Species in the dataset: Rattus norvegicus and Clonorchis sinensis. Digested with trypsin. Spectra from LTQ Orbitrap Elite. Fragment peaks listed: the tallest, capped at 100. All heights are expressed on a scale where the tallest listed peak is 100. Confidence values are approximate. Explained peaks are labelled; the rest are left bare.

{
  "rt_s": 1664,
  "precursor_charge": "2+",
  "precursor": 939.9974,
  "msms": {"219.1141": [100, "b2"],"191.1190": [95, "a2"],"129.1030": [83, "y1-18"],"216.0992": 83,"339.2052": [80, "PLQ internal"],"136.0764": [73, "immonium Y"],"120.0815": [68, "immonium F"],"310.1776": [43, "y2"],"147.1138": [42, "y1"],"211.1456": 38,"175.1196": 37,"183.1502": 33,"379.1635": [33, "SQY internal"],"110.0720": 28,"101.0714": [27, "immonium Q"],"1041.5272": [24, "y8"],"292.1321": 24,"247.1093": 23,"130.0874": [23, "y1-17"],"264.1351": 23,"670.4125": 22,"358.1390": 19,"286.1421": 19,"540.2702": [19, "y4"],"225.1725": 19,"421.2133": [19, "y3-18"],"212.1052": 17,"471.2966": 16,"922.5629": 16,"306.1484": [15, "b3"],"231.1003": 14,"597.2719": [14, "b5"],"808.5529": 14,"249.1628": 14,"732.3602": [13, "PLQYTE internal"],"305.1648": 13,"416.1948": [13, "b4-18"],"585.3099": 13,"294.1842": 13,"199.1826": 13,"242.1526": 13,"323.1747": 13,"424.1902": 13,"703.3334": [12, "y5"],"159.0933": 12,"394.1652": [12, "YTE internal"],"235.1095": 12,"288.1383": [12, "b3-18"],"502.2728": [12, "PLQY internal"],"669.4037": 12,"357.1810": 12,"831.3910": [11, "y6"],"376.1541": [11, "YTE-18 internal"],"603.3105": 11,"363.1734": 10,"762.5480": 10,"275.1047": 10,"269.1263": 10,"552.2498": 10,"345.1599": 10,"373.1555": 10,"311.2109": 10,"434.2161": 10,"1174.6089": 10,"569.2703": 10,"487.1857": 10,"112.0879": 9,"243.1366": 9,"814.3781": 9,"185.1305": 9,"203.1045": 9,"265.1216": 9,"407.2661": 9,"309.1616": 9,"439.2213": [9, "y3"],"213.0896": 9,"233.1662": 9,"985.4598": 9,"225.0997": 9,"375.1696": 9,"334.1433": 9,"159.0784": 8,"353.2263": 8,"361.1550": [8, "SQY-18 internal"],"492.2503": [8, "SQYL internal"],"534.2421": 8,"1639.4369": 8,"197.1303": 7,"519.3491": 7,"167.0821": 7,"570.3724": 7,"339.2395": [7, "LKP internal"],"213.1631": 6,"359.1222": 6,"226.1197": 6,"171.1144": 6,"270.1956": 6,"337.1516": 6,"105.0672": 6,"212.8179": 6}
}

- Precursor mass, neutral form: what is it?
  The m/z less the proton mass (1.00728), all multiplied by 2, is 1877.980 Da.

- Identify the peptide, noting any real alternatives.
  AFSQYLKPLQYTEYK
Confidence: near certain

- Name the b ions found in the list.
  b2, b3 and b5.

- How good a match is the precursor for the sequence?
  The calculated m/z comes out at 939.9855, for an error of +12.7 ppm.